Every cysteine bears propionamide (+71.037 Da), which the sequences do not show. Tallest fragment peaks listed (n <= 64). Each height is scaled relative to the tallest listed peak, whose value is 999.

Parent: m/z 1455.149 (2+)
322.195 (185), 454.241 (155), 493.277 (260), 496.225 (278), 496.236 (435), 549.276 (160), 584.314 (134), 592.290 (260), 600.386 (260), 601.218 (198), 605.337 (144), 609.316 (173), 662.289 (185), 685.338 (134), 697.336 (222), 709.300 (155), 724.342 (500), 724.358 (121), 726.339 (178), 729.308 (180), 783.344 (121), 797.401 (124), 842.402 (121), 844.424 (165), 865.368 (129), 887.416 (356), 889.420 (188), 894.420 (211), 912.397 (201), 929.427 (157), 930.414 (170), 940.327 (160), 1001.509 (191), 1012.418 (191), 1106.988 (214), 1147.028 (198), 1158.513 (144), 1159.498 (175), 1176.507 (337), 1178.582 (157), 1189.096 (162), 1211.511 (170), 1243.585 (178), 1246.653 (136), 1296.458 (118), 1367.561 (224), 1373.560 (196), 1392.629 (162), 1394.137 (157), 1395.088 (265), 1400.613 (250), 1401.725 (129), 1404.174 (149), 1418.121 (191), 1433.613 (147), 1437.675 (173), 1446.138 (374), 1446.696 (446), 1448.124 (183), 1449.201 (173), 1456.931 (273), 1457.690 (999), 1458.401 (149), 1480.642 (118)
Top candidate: QLVENTDETYCIDNEALYDICFR, medium
Peak labels: 724.342: y5, 496.236: y3, 1446.138: precursor-H2O++, 887.416: y6, 1176.507: b10-NH3, 592.290: y4-NH3, 1367.561: b11, 912.397: b8-NH3, 609.316: y4, 1211.511: y19-H2O++, 929.427: b8, 584.314: b5, 685.338: b6, 783.344: b7-NH3, 1480.642: b12

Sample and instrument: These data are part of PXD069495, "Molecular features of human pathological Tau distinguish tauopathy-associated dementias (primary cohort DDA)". Sample: Homo sapiens. Sample details: material: cerebral cortex; clinical group: chronic traumatic encephalopathy; extract: sarkosyl-insoluble fraction. The protease used was trypsin. Measurements were performed with timsTOF Pro as the instrument.